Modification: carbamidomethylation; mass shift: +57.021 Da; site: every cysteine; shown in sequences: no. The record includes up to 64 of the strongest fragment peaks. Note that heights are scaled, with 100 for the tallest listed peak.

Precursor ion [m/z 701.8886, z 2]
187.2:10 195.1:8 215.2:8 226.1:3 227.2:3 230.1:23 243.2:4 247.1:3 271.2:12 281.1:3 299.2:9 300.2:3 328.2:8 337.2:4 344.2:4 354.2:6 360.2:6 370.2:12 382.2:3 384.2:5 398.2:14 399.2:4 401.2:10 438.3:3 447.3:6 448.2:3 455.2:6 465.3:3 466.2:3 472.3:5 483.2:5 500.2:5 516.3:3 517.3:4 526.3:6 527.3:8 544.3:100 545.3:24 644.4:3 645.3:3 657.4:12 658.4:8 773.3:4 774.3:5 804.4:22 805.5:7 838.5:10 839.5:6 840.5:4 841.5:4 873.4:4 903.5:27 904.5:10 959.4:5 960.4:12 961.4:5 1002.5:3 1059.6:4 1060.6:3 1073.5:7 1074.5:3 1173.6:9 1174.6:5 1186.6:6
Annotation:
b2+: 230.1
b3+: 344.2
y3+: 360.2
b4-NH3+: 384.2
b4+: 401.2
y4+: 447.3
a5+: 472.3
b5-NH3+: 483.2
b5+: 500.2
y5-H2O+: 526.3
y5-NH3+: 527.3
y5+: 544.3
y5+ 13C: 545.3
y6+: 657.4
y7+: 804.4
y7+ 13C: 805.5
y8+: 903.5
y8+ 13C: 904.5
y9+: 1002.5
y10+: 1059.6
y10+ 13C: 1060.6
y11+: 1173.6
y11+ 13C: 1174.6
Sequences that fit:
#1 TQNGVVFIPSNVK [very strong, 99%]
Modified residues: none
Calculated monoisotopic mass: 1401.7616 Da
Bonds covered: 9 of 12
Protein: Uncharacterized protein (Tery_4593, Q10W05)
Residues: 41-53
Species: Trichodesmium erythraeum
Precursor neutral mass: 1401.763 Da
Order not shown by the fragments: T1-Q2, N11-K13

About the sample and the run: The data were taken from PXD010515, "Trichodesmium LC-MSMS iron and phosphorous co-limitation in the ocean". Source species: Trichodesmium erythraeum IMS101. Recorded for this sample: strain: IMS101. Proteolysis was carried out with trypsin. The data come from Orbitrap Fusion. Fragment tolerance: 0.5 m/z.